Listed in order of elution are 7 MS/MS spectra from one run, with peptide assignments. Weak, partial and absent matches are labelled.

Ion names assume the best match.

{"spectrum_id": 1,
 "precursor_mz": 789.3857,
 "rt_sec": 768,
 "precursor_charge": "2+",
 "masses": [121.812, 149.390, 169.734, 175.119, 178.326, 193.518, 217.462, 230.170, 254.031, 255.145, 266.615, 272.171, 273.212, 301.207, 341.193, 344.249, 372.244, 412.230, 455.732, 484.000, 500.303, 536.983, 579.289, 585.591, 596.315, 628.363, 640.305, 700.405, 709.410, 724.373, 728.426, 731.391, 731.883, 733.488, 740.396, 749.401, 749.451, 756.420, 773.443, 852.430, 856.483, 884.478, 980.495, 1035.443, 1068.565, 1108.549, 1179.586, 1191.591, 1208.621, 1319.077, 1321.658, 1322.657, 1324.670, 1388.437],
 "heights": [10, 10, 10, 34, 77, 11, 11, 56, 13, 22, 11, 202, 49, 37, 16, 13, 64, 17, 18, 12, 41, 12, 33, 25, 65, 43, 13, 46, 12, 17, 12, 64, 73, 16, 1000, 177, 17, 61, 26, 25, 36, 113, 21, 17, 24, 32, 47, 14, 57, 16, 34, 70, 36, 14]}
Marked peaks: 175.119 (y1 +R) | 272.171 (y2 +P) | 301.207 (b1 +(+229.16)-A) | 372.244 (b2 +A) | 500.303 (b3 +Q) | 628.363 (b4 +Q) | 756.420 (b5 +Q) | 884.478 (b6 +Q) | 1068.565 (b8 +PS) | 255.145 (y2-NH3) | 341.193 (y3-H3PO4) | 412.230 (y4-H3PO4) | 596.315 (y6-H3PO4) | 724.373 (y7-H3PO4) | 852.430 (y8-H3PO4) | 980.495 (y9-H3PO4) | 1108.549 (y10-H3PO4) | 1179.586 (y11-H3PO4) | 1208.621 (b10-H3PO4) | 273.212 (a1) | 344.249 (a2) | 728.426 (a5) | 856.483 (a6) | 740.396 (precursor-H3PO4(2+)) | 230.170 (tag ion)
Candidate: (+229.16)-AAQQQQPSAS(+79.97)PR
Posterior probability: 99%
Elemental formula: C59[13C]4H106N20[15N]O24P
Organism: Mus musculus

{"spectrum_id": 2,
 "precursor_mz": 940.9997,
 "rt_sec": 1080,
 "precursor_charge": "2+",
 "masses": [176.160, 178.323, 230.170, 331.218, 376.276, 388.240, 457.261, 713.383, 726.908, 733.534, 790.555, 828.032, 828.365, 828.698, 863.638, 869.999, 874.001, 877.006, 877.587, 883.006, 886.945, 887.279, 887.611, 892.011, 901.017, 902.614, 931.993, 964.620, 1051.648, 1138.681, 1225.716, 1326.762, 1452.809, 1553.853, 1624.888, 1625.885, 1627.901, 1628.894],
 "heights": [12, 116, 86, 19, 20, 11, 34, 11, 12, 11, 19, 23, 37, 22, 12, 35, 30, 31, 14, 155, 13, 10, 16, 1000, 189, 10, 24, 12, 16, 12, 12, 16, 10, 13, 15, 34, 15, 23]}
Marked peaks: 376.276 (y1 +K(+229.16)) | 733.534 (y2 +K(+229.16)) | 790.555 (y3 +G) | 877.587 (y4 +S) | 964.620 (y5 +S) | 1051.648 (y6 +S) | 1138.681 (y7 +S) | 1225.716 (y8 +S) | 1326.762 (y9 +T) | 331.218 (b1 +(+229.16)-T) | 388.240 (b2 +G) | 1452.809 (y11-H3PO4) | 726.908 (y11-H3PO4(2+)) | 457.261 (b3-H3PO4) | 892.011 (precursor-H3PO4(2+)) | 931.993 (precursor-H2O(2+)) | 230.170 (tag ion)
Candidate: (+229.16)-TGS(+79.97)TSSSSSGK(+229.16)K(+229.16)
Posterior probability: 98%
Elemental formula: C66[13C]12H137N17[15N]3O30P
Organism: Mus musculus

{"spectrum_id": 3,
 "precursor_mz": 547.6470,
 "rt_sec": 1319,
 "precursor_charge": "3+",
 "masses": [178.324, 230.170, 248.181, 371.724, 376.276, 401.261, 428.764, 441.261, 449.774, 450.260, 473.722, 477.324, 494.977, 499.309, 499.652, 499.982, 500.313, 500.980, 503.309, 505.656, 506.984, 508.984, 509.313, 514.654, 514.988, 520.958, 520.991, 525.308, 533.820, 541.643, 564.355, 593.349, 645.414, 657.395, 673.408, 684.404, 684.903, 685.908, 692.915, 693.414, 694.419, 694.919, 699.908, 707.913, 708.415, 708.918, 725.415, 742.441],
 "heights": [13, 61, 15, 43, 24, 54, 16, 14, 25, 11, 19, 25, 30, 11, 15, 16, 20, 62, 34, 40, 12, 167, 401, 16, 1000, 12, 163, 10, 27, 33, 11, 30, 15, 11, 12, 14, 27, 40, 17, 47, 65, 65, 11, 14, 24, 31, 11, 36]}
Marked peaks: 376.276 (y1 +K(+229.16)) | 477.324 (y2 +T) | 742.441 (b4) | 371.724 (b4(2+)) | 449.774 (b5(2+) +R) | 499.309 (b6(2+) +V) | 645.414 (y4-H3PO4) | 401.261 (y5-H3PO4(2+)) | 725.415 (b4-NH3) | 441.261 (b5-NH3(2+)) | 533.820 (b7-H3PO4(2+)) | 514.988 (precursor-H3PO4(3+)) | 541.643 (precursor-H2O(3+)) | 230.170 (tag ion)
Candidate: (+229.16)-QRIDRVS(+79.97)TK(+229.16)
Posterior probability: 98%
Elemental formula: C61[13C]8H124N19[15N]2O22P
Organism: Mus musculus

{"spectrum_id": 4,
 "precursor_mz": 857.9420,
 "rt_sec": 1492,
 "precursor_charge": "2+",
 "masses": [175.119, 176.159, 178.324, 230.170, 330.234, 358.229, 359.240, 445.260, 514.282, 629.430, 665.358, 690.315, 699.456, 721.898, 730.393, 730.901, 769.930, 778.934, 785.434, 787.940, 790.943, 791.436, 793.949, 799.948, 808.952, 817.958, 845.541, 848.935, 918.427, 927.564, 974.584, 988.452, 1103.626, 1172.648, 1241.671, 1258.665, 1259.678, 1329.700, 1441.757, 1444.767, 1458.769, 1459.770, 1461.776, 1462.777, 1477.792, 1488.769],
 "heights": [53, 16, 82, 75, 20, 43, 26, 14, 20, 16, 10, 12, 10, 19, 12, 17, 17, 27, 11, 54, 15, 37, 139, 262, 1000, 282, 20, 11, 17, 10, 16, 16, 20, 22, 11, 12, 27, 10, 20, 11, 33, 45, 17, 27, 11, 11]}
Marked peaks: 175.119 (y1 +R) | 359.240 (y3 +AI) | 845.541 (y5 +K(+229.16)E) | 974.584 (y6 +E) | 1103.626 (y7 +E) | 358.229 (b1 +(+229.16)-Q) | 445.260 (b2 +S) | 1172.648 (y8-H3PO4) | 1259.678 (y9-H3PO4) | 514.282 (b3-H3PO4) | 1258.665 (b7-H3PO4) | 1329.700 (b8-H3PO4) | 665.358 (b8-H3PO4(2+)) | 721.898 (b9-H3PO4(2+)) | 330.234 (a1) | 808.952 (precursor-H3PO4(2+)) | 848.935 (precursor-H2O(2+)) | 230.170 (tag ion)
Candidate: (+229.16)-QSS(+79.97)EEK(+229.16)EAIR
Posterior probability: 98%
Elemental formula: C63[13C]8H122N17[15N]2O27P
Organism: Mus musculus

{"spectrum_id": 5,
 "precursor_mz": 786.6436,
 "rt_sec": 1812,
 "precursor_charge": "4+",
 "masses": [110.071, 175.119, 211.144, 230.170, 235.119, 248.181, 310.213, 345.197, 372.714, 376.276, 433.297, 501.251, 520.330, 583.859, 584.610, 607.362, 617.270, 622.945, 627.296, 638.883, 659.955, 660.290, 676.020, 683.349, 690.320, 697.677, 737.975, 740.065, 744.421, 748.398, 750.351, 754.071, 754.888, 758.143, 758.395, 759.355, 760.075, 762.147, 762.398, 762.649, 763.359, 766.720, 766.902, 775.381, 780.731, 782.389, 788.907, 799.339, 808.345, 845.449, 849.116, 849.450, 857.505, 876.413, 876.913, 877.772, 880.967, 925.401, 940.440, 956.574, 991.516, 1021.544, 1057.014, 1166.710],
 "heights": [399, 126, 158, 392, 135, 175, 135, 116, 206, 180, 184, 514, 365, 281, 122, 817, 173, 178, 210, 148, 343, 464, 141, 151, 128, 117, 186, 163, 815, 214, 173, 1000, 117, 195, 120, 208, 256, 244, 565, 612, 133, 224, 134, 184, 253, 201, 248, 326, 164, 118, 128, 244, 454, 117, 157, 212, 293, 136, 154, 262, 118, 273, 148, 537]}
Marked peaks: 376.276 (y1 +K(+229.16)) | 433.297 (y2 +G) | 520.330 (y3 +S) | 607.362 (y4 +S) | 744.421 (y5 +H) | 372.714 (y5(2+)) | 857.505 (y6 +I) | 956.574 (y7 +V) | 1166.710 (y9 +PI) | 583.859 (y9(2+)) | 849.116 (y23(3+)) | 345.197 (b1 +(+229.16)-D) | 808.345 (b14(2+)) | 925.401 (b16(2+) +PH) | 617.270 (b16(3+)) | 659.955 (b17(3+) +Q) | 638.883 (y10-H2O(2+)) | 501.251 (b3-H3PO4) | 759.355 (b14-H3PO4(2+)) | 799.339 (b14-H2O(2+)) | 876.413 (b16-H3PO4(2+)) | 940.440 (b17-H3PO4(2+)) | 762.147 (precursor-H3PO4(4+)) | 782.389 (precursor-NH3(4+)) | 211.144 (PI internal) | 235.119 (PH internal) | 310.213 (PIV internal) | 110.071 (immonium H) | 230.170 (tag ion) | 660.290 (b17(3+) iso1) | 762.398 (precursor-H3PO4(4+) iso1) | 762.649 (precursor-H3PO4(4+) iso2) | 849.450 (y23(3+) iso1) | 876.913 (b16-H3PO4(2+) iso1)
Candidate: (+229.16)-DSS(+79.97)PSRDSSAASASPHQPIVIHSSGK(+229.16)
Posterior probability: 60%
Next best: (+229.16)-DS(+79.97)SPSRDSSAASASPHQPIVIHSSGK(+229.16) (prob. 15%)
The doubt is over which residue is modified.

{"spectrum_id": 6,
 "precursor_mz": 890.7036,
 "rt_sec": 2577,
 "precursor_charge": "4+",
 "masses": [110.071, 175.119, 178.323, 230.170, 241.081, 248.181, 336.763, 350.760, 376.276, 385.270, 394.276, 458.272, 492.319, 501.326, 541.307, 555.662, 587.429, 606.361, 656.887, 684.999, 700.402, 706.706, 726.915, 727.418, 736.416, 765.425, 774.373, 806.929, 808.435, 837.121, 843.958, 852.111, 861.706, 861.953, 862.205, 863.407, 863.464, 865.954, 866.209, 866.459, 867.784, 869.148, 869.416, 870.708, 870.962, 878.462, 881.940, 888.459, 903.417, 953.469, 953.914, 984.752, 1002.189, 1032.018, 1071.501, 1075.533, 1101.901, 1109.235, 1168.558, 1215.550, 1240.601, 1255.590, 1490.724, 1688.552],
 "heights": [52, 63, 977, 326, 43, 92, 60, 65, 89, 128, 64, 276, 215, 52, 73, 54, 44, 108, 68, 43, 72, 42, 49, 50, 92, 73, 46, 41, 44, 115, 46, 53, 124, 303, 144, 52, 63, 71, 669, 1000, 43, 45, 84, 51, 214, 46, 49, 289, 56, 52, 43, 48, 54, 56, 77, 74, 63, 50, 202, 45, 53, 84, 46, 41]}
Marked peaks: 175.119 (y1 +R) | 458.272 (y4 +SPV) | 774.373 (y7 +NSD) | 903.417 (y8 +E) | 1071.501 (y10 +PA) | 1168.558 (y11 +P) | 1255.590 (y12 +S) | 806.929 (y13(2+) +K(+229.16)) | 888.459 (y14(2+) +Y) | 1032.018 (y17(2+) +ATD) | 1075.533 (y18(2+) +S) | 587.429 (b1 +(+229.16)-K(+229.16)) | 350.760 (b2(2+) +L) | 541.307 (b5(2+) +S(+79.97)VD) | 385.270 (b3-H3PO4(2+)) | 492.319 (b5-H3PO4(2+)) | 606.361 (b7-H3PO4(2+)) | 656.887 (b8-H3PO4(2+)) | 700.402 (b9-H3PO4(2+)) | 843.958 (b12-H3PO4(2+)) | 866.209 (precursor-H3PO4(4+)) | 230.170 (tag ion) | 866.459 (precursor-H3PO4(4+) iso1)
Candidate: (+229.16)-K(+229.16)LS(+79.97)VDNNTSATDYK(+229.16)SPPAENSDSPVR
Posterior probability: 99%
Elemental formula: C140[13C]12H247N37[15N]3O55P
Organism: Mus musculus

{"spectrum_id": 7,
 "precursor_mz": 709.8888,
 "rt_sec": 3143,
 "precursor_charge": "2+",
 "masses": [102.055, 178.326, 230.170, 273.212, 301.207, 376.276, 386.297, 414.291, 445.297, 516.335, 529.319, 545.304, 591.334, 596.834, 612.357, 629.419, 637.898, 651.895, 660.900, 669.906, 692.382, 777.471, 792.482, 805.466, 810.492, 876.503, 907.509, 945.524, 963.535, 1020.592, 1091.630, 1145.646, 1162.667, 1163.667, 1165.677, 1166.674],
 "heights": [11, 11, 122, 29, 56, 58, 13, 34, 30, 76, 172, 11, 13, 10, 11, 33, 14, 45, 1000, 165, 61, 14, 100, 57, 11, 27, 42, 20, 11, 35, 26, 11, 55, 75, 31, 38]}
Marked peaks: 376.276 (y1 +K(+229.16)) | 301.207 (b1 +(+229.16)-A) | 414.291 (b2 +L) | 529.319 (b3 +D) | 692.382 (b4 +Y) | 805.466 (b5 +I) | 876.503 (b6 +A) | 445.297 (y2-H3PO4) | 516.335 (y3-H3PO4) | 629.419 (y4-H3PO4) | 792.482 (y5-H3PO4) | 907.509 (y6-H3PO4) | 1020.592 (y7-H3PO4) | 945.524 (b7-H3PO4) | 273.212 (a1) | 386.297 (a2) | 777.471 (a5) | 660.900 (precursor-H3PO4(2+)) | 230.170 (tag ion)
Candidate: (+229.16)-ALDYIAS(+79.97)K(+229.16)
Posterior probability: 99%
Elemental formula: C56[13C]8H106N11[15N]2O20P
Organism: Mus musculus

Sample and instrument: The sample was taken from Mus musculus. Sample conditions: strain: C57BL/6J; material: quadriceps muscle; extract: TiO2 phosphopeptide enrichment (acetyl-lysine flow-through); sex: male; mixed groups: young, aged, aged + Corylin, pooled reference. Proteolysis was carried out with trypsin. The experiment used Orbitrap Fusion Lumos as its mass spectrometer.